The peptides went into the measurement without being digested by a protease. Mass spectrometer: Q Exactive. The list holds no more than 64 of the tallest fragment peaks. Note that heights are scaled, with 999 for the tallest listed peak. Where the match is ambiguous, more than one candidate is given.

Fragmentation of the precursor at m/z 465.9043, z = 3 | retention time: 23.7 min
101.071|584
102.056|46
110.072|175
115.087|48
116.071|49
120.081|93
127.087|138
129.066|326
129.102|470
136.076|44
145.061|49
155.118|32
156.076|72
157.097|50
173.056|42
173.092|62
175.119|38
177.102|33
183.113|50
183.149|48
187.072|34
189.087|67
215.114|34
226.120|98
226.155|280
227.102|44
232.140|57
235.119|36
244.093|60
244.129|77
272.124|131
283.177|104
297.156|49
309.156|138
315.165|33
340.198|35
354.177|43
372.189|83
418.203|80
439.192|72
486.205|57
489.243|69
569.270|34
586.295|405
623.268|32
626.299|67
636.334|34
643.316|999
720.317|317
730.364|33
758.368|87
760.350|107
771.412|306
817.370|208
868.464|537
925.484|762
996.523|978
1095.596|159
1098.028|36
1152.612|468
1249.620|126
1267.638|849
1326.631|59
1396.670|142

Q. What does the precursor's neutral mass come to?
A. By the relation M = (m/z − 1.00728) × 3, M is 1394.691 Da.

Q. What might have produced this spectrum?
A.
1. GADGVAGPKGPAGERG (99%)

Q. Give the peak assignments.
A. a2 (101.071); imm. E (102.056); b2 (129.066); int(GV-28) (129.102); int(DG-28) (145.061); int(GV) (157.097); int(DG) (173.056); int(AD) (187.072); y2-17 (215.114); int(AGP) (226.120); int(PK) (226.155); y2 (232.140); b3 (244.093); int(DGV) (272.124); int(GPK) (283.177); int(GPKG) (340.198); y4 (418.203); y5 (489.243); y6-17 (569.270); y6 (586.295); y7 (643.316); y8 (771.412); y9 (868.464); y10 (925.484); y11 (996.523); y12 (1095.596); y13 (1152.612); y14-18 (1249.620); y14 (1267.638)

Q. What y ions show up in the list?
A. y2, y4, y5, y6, y7, y8, y9, y10, y11, y12, y13 and y14.

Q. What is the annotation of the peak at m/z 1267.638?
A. At m/z 1267.638 the ion is y14, which denotes the last 14 residues (DGVAGPKGPAGERG), charge 1+.